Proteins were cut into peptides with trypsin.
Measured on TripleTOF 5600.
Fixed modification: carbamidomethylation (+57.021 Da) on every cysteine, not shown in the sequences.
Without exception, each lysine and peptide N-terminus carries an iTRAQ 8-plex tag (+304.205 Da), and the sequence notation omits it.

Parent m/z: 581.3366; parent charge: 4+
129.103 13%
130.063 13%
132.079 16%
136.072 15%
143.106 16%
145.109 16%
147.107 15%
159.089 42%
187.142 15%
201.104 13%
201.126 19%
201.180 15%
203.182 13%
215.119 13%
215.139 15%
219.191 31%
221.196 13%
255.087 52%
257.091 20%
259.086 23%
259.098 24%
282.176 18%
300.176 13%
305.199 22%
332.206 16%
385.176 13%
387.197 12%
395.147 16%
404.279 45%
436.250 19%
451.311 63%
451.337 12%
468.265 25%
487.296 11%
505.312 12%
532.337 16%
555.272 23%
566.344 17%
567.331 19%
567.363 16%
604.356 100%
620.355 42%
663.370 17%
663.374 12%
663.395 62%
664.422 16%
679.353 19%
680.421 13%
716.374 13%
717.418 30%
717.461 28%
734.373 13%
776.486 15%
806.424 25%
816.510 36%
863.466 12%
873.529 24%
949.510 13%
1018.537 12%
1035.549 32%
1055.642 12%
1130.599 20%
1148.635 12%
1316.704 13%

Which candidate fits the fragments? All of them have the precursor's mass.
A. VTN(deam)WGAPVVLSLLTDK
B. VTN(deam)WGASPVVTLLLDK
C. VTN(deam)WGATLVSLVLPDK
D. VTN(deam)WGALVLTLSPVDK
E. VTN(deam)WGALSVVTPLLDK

Candidate C. b and y ion matches: 7 for A, 7 for B, 11 for C, 6 for D and 6 for E.

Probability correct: 0.98
Peaks accounted for: 159.089 is imm W, 332.206 is y3++, 404.279 is b1, 451.311 is y1, 566.344 is y2, 620.355 is b3, 663.395 is y3, 776.486 is y4, 806.424 is b4, 863.466 is b5, 1035.549 is b7, 1130.599 is b8-H2O, 1148.635 is b8, 1316.704 is b10-H2O